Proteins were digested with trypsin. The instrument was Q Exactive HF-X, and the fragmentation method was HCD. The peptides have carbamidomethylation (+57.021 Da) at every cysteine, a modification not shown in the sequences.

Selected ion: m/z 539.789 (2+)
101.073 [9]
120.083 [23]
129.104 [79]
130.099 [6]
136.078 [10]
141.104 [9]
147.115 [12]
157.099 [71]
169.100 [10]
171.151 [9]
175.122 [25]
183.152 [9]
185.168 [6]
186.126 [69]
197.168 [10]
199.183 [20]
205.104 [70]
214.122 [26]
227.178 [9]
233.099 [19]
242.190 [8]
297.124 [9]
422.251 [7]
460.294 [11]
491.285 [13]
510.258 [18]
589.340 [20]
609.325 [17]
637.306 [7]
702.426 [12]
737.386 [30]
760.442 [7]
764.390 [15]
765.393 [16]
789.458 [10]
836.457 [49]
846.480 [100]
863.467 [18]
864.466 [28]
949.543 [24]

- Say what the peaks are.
  y8 = 846.480; a2 = 205.104; y1 = 175.122; y5 = 589.340; b2 = 233.099; y6 = 702.426; y4 = 460.294; y7 = 789.458

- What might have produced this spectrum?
  TMGSIETLAR 0.99
Probably co-isolated: KLVQVGFMR [z=2] - b2 = 242.190; y4 = 510.258; y5 = 609.325; y6 = 737.386; y7 = 836.457; y8 = 949.543